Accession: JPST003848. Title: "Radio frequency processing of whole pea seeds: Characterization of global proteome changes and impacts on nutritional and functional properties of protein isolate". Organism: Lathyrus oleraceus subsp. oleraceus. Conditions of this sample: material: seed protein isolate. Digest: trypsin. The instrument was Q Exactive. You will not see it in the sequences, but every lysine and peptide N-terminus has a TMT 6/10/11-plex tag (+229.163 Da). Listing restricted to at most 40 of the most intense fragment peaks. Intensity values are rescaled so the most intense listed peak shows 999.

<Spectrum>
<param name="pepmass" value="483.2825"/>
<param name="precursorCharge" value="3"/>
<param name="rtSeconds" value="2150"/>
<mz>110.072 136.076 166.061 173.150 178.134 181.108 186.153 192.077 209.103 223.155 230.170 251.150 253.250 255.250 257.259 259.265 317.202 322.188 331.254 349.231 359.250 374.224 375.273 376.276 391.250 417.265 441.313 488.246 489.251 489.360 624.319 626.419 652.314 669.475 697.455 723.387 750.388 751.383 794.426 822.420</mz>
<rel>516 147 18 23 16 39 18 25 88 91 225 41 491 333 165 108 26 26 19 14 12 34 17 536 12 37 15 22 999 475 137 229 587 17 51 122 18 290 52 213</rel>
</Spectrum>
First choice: SGDYVAHIK
ID confidence: very high, 99%
Modifications: only the fixed ones
Elemental formula: C60[13C]8H108N14[15N]2O18
Theoretical neutral mass: 1446.8237 Da
Error: +1.4 ppm
Share of listed intensity explained: 79%
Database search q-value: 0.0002
From protein: ERBB-3 BINDING PROTEIN 1 (KIW84_056729, A0A9D4X406)
Protein's organism: Pisum sativum
Observed mass: 1446.826 Da
Residues the ladder does not order: none
Peak labels:
b3	489.251
b4	652.314
y1	376.276
imm H	110.072
y2	489.360
b5	751.383
y3	626.419
tag ion	230.170
b6	822.420
imm Y	136.076
a4	624.319
a5	723.387
int. HI-CO	223.155
int. AH	209.103
a6	794.426
y4	697.455
int. HI	251.150
int. AH-CO	181.108
b2	374.224
int. AHI	322.188
b1	317.202
y4 2+	349.231
y1-NH3	359.250